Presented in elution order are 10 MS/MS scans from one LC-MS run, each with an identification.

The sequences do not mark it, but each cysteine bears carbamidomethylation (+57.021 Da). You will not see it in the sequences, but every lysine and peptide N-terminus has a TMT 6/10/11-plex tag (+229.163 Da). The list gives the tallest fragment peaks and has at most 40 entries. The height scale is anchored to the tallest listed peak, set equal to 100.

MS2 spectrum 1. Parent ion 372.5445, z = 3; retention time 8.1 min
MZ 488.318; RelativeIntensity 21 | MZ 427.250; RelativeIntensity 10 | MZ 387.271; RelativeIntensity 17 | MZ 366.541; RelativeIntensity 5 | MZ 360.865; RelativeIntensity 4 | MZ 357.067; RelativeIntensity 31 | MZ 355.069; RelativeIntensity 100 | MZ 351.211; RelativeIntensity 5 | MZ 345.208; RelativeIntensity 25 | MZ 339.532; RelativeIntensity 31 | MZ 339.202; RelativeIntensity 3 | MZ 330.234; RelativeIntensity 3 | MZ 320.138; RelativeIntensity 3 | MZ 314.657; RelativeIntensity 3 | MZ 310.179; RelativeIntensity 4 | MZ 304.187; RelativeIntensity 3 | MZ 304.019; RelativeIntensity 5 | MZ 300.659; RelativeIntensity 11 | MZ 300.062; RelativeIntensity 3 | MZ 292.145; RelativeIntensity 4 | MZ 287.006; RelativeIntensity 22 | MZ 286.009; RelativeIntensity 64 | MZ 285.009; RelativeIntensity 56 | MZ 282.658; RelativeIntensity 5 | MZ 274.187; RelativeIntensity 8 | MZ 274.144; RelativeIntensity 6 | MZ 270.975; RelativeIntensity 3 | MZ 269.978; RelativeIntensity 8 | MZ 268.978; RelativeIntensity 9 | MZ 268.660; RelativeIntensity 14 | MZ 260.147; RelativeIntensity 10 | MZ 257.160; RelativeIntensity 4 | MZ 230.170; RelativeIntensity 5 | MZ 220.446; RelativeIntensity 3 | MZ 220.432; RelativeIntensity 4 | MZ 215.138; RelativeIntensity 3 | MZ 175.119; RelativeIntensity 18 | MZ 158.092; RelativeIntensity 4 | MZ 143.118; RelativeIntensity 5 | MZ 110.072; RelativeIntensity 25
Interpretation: M[Oxidation]NHTLVR
Conf.: 99%
Molecular formula: C44[13C]4H83N14[15N]O13S
Precursor error: -0.3 ppm
Matched intensity: 23%
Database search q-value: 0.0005
Fragment matches: 110.072 is H immonium | 158.092 is y_1-NH3 | 175.119 is y_1 | 230.170 is cleaved tag | 257.160 is y_2-NH3 | 274.187 is y_2 | 304.187 is y_5-H2O++ | 314.657 is b_3++ | 351.211 is prec-CH4SO+++ | 366.541 is prec-H2O+++ | 387.271 is y_3 | 427.250 is b_2-CH4SO | 488.318 is y_4

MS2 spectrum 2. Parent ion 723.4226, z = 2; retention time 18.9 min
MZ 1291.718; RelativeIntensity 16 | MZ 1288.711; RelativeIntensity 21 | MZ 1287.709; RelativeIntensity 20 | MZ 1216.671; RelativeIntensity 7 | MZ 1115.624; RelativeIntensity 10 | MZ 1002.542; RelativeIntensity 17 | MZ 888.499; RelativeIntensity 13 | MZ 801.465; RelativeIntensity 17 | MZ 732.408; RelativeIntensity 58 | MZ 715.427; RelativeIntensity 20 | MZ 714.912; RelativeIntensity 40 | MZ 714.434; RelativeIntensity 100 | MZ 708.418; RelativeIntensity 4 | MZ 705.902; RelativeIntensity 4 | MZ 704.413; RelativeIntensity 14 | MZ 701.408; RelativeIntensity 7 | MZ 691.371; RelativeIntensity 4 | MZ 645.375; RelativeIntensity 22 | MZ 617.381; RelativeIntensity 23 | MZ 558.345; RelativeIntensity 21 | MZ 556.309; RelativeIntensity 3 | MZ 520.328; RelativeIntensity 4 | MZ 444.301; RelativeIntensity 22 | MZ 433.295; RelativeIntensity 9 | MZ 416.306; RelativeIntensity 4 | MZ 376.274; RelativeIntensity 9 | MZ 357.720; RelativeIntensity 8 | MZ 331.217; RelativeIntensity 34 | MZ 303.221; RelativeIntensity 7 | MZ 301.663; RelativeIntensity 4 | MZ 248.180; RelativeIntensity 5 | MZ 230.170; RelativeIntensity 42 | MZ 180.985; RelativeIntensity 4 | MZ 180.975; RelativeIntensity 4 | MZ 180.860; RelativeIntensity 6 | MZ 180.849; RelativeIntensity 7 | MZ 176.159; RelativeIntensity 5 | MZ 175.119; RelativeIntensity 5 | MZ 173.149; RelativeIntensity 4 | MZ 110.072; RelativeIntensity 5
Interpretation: TLNSSPPSGK
Conf.: 99%
Molecular formula: C57[13C]8H110N14[15N]2O20
Precursor error: +1.0 ppm
Matched intensity: 75%
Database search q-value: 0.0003
Fragment matches: 230.170 is cleaved tag | 303.221 is a_1 | 331.217 is b_1 | 357.720 is y_5++ | 376.274 is y_1 | 416.306 is a_2 | 433.295 is y_2 | 444.301 is b_2 | 520.328 is y_3 | 558.345 is b_3 | 617.381 is y_4 | 645.375 is b_4 | 704.413 is a_5 | 714.434 is y_5 | 714.912 is prec-NH3++ | 732.408 is b_5 | 801.465 is y_6 | 888.499 is y_7 | 1002.542 is y_8 | 1115.624 is y_9

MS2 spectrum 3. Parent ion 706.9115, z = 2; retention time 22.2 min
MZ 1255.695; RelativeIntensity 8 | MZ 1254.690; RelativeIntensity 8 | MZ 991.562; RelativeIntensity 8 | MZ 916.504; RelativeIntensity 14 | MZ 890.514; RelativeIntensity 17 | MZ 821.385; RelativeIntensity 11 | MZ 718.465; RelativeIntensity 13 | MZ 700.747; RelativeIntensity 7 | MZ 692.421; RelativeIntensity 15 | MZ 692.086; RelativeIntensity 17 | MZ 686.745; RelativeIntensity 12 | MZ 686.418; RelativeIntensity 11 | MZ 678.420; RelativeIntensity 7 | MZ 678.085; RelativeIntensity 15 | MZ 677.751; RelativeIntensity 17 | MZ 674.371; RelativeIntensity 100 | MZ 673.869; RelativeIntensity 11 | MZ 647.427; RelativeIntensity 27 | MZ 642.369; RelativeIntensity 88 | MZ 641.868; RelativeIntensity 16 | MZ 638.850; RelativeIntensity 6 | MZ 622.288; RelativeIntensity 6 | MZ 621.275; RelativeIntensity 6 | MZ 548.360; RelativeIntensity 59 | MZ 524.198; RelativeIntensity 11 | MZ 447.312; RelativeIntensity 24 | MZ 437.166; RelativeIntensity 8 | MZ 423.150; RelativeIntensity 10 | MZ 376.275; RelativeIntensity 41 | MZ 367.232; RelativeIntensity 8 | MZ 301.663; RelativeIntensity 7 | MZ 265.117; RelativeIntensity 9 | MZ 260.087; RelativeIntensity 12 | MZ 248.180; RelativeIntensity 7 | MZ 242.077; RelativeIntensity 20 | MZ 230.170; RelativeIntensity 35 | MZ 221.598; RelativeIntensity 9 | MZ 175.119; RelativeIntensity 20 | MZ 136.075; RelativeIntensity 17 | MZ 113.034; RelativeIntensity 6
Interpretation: GYTGSTLQK
Conf.: 90%
Molecular formula: C57[13C]8H107N13[15N]2O19
Precursor error: +0.5 ppm
Matched intensity: 14%
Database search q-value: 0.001
Fragment matches: 136.075 is Y immonium | 230.170 is cleaved tag | 376.275 is y_1 | 718.465 is y_4

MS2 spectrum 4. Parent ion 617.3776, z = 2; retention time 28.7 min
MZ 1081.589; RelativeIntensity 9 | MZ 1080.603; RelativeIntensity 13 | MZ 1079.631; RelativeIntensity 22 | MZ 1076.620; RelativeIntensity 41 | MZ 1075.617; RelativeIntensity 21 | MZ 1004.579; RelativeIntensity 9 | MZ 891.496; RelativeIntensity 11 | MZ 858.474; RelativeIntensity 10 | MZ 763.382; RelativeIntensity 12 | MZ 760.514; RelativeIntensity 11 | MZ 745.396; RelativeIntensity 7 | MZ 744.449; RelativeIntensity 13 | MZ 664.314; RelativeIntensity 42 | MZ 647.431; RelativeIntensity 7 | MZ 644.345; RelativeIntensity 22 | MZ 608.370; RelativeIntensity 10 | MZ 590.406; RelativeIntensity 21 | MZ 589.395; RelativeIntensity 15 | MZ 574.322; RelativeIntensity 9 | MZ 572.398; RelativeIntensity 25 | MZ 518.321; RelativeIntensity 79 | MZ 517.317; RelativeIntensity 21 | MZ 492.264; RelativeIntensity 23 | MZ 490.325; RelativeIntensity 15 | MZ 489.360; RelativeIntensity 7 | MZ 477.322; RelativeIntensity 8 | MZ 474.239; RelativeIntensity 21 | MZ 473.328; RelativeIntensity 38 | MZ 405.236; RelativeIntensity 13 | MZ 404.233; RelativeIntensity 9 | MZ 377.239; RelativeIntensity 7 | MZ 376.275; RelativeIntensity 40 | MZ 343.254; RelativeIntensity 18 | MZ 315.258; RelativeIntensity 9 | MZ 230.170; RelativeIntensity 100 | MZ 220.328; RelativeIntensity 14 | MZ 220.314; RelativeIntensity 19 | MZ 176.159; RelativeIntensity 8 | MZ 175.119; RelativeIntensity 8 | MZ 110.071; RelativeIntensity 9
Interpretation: EDIASIK
Conf.: 90%
Molecular formula: C49[13C]8H98N10[15N]2O17
Precursor error: +2.0 ppm
Matched intensity: 27%
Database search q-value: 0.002
Fragment matches: 230.170 is cleaved tag | 376.275 is y_1 | 474.239 is b_2 | 489.360 is y_2 | 608.370 is prec-H2O++ | 647.431 is y_4 | 745.396 is b_5 | 760.514 is y_5 | 858.474 is b_6
Probably mixed in: FDGDVPK (2+, m/z 618.36): 473.328 is y_2 | 492.264 is b_2 | 572.398 is y_3 | 664.314 is b_4 | 744.449 is y_5 | 763.382 is b_5

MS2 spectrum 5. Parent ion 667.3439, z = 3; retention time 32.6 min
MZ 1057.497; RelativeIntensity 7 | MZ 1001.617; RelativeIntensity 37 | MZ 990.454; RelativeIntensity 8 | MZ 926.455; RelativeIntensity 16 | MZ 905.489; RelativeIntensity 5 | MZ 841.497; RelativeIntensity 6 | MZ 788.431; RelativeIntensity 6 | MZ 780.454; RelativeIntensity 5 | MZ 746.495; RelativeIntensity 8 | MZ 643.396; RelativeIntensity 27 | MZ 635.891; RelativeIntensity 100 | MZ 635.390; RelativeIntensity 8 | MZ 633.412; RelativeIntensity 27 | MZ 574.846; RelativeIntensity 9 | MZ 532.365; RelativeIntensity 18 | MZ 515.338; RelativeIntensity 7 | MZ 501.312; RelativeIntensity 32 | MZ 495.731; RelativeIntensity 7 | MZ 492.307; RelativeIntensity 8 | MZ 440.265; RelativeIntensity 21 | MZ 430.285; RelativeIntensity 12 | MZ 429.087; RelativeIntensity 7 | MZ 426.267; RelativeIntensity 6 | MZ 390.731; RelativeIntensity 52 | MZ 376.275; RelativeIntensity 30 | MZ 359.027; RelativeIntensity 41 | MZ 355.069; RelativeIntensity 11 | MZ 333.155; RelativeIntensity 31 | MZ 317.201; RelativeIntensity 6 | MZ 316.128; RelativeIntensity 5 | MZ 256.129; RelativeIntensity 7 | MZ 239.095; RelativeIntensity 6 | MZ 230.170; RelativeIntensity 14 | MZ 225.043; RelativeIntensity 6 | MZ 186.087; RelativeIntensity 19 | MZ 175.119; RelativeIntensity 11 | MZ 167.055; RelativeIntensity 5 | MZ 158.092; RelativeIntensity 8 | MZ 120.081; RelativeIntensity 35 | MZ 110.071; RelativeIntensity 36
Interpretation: TAIQHVMPM[Oxidation]LEEAER
Conf.: 90%
Molecular formula: C82[13C]4H143N22[15N]O27S2
Precursor error: +1.4 ppm
Matched intensity: 31%
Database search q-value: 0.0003
Fragment matches: 110.071 is H immonium | 158.092 is y_1-NH3 | 175.119 is y_1 | 230.170 is cleaved tag | 390.731 is b_5++ | 440.265 is b_6++ | 495.731 is y_8++ | 515.338 is b_3 | 643.396 is b_4 | 780.454 is b_5 | 926.455 is y_8-CH4SO | 990.454 is y_8 | 1057.497 is y_9-CH4SO

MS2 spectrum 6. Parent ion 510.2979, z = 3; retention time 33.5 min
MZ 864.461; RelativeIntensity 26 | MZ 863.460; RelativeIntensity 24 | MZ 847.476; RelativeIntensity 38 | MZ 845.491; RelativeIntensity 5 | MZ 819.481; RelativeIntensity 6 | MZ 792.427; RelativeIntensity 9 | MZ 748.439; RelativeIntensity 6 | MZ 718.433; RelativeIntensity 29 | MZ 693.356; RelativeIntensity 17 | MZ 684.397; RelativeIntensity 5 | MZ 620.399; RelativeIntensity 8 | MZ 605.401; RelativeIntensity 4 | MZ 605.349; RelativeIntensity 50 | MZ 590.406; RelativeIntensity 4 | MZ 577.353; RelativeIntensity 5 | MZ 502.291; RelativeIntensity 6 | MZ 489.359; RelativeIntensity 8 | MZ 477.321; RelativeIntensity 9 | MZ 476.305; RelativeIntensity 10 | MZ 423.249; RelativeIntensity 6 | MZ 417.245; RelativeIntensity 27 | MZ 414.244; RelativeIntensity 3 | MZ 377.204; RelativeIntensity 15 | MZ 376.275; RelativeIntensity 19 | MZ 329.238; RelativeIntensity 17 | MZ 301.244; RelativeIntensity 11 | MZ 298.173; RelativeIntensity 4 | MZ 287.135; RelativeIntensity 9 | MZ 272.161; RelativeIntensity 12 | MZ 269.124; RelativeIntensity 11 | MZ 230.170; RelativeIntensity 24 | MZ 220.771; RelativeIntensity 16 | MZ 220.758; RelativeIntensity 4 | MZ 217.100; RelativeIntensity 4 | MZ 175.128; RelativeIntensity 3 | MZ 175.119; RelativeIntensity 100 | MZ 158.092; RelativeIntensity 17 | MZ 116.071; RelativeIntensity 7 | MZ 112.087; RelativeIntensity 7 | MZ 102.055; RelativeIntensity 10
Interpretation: M[Oxidation]PPLPGSDLK
Conf.: 90%
Molecular formula: C63[13C]8H119N13[15N]2O19S
Precursor error: -1.2 ppm
Matched intensity: 17%
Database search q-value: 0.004
Fragment matches: 230.170 is cleaved tag | 376.275 is y_1 | 377.204 is b_1 | 414.244 is y_6-H2O++ | 423.249 is y_6++ | 489.359 is y_2 | 620.399 is b_4-CH4SO | 684.397 is b_4 | 748.439 is y_5 | 845.491 is y_6

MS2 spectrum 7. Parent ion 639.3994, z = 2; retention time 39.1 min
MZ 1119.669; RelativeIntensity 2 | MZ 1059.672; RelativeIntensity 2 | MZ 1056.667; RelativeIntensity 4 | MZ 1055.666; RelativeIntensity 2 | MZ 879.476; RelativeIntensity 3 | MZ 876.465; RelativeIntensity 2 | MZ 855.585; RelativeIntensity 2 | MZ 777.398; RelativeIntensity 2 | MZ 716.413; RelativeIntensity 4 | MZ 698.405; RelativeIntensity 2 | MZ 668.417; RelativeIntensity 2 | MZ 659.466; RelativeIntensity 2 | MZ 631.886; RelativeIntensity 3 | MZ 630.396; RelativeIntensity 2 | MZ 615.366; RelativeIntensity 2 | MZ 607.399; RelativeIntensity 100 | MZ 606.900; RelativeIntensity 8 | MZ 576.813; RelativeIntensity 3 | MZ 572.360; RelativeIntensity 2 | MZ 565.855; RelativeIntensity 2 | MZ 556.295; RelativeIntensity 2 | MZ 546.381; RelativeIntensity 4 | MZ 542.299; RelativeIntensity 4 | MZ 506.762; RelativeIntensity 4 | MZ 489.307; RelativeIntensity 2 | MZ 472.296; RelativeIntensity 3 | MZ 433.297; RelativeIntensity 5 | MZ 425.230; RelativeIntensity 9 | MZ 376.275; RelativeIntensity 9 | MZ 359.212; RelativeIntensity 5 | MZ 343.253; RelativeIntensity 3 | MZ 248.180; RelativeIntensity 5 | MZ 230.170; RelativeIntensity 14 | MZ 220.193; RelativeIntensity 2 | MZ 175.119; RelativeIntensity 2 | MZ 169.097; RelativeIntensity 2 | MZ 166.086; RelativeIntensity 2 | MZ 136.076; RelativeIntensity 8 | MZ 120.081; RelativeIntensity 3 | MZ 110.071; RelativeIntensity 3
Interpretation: ELM[Oxidation]LIGK
Conf.: 90%
Molecular formula: C52[13C]8H106N10[15N]2O15S
Precursor error: +0.9 ppm
Matched intensity: 61%
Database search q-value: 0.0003
Fragment matches: 230.170 is cleaved tag | 359.212 is b_1 | 376.275 is y_1 | 433.297 is y_2 | 472.296 is b_2 | 546.381 is y_3 | 607.399 is prec-CH4SO++ | 630.396 is prec-H2O++ | 659.466 is y_4 | 668.417 is b_4-CH4SO | 855.585 is y_6-CH4SO

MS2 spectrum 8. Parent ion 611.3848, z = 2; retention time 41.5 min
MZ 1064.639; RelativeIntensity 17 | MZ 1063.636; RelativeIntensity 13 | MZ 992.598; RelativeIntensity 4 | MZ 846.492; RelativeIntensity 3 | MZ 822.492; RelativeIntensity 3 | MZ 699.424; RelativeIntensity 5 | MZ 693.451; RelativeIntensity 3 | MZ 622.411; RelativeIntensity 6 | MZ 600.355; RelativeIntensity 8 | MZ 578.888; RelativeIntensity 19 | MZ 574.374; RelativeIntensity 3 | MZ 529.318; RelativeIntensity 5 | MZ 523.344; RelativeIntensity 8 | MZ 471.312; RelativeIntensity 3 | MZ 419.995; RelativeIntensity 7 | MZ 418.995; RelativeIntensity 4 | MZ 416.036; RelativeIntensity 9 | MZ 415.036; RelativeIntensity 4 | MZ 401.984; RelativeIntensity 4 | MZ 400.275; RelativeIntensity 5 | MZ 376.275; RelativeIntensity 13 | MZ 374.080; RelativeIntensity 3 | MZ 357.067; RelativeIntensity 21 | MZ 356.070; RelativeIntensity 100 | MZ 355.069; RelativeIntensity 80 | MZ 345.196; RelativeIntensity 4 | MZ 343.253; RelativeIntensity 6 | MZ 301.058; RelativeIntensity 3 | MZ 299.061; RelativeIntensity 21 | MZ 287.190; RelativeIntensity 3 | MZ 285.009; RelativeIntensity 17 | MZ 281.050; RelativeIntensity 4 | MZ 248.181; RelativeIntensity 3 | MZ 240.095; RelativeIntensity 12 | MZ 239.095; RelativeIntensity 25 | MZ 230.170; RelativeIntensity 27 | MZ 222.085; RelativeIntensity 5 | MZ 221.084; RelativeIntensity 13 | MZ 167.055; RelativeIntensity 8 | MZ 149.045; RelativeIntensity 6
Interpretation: GLAEVFK
Conf.: 90%
Molecular formula: C52[13C]8H98N10[15N]2O14
Precursor error: +1.3 ppm
Matched intensity: 17%
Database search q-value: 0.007
Fragment matches: 230.170 is cleaved tag | 287.190 is b_1 | 376.275 is y_1 | 400.275 is b_2 | 471.312 is b_3 | 523.344 is y_2 | 600.355 is b_4 | 622.411 is y_3 | 699.424 is b_5 | 822.492 is y_5 | 846.492 is b_6

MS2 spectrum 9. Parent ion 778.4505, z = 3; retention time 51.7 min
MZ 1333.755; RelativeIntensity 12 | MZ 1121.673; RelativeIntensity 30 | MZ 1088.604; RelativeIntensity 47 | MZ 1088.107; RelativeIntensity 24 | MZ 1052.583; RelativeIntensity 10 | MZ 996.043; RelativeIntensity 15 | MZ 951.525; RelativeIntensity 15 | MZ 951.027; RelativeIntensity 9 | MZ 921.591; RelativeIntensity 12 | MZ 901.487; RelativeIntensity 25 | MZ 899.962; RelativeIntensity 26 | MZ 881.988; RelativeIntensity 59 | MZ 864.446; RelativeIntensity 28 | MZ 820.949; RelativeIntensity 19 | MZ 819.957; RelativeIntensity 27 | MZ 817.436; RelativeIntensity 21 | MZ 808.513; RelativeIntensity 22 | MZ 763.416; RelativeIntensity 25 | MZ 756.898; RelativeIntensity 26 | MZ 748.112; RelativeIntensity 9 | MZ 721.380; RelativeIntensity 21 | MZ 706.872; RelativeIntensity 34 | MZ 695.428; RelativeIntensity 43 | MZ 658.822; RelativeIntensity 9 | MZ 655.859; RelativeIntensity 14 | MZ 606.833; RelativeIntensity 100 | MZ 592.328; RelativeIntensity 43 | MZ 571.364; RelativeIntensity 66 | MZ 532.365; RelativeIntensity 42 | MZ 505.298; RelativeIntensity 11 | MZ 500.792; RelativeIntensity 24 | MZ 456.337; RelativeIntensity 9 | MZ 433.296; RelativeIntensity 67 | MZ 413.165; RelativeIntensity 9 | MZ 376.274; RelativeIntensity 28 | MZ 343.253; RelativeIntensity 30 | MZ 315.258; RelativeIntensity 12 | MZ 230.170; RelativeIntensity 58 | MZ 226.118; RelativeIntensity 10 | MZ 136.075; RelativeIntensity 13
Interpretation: LLDLCRPDAEILYVGK
Conf.: 99%
Molecular formula: C100[13C]8H179N23[15N]2O29S
Precursor error: +2.8 ppm
Matched intensity: 71%
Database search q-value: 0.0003
Fragment matches: 136.075 is Y immonium | 230.170 is cleaved tag | 315.258 is a_1 | 343.253 is b_1 | 376.274 is y_1 | 413.165 is internal PDAE | 433.296 is y_2 | 456.337 is b_2 | 500.792 is b_6++ | 532.365 is y_3 | 571.364 is b_3 | 606.833 is b_8++ | 695.428 is y_4 | 706.872 is b_10++ | 763.416 is b_11++ | 808.513 is y_5 | 819.957 is b_12++ | 881.988 is y_13++ | 901.487 is b_13++ | 921.591 is y_6 | 951.027 is b_14++ | 951.525 is b_14++ isotope | 996.043 is y_15++ | 1121.673 is y_8 | 1333.755 is y_10

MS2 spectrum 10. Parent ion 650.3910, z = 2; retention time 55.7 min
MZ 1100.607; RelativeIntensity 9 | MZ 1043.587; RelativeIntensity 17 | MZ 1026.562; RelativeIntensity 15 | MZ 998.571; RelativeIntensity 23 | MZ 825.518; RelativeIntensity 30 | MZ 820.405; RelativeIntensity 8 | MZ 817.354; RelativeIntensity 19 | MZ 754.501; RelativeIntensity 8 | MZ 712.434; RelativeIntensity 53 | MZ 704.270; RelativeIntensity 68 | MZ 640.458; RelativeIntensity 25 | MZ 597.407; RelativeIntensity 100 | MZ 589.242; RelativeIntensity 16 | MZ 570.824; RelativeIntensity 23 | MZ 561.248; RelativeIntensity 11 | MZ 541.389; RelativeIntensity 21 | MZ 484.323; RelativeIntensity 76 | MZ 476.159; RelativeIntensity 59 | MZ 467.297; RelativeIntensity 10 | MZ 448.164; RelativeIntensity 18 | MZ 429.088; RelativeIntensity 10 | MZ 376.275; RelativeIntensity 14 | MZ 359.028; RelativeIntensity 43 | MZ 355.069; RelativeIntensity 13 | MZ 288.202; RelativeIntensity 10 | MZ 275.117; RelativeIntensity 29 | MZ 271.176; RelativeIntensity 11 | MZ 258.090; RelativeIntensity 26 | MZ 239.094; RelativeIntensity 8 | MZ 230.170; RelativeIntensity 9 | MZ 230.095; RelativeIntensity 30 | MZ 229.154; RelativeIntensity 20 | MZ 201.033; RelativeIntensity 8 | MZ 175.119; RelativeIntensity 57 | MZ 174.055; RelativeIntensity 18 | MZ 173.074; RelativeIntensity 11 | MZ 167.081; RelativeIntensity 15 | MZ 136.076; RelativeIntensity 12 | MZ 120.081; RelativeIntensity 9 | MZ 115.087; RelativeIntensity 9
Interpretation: VVLVNEDLGL
Conf.: 90%
Molecular formula: C56[13C]4H103N12[15N]O18
Precursor error: +2.0 ppm
Matched intensity: 9%
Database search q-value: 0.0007
Fragment matches: 230.170 is cleaved tag | 541.389 is b_3 | 640.458 is b_4 | 754.501 is b_5 | 998.571 is b_7

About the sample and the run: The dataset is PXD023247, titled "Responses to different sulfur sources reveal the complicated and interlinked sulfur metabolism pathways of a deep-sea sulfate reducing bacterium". Source organism: Oceanidesulfovibrio marinus. Proteins were proteolysed with trypsin. The instrument in this experiment was Q Exactive Plus; ions were fragmented by HCD.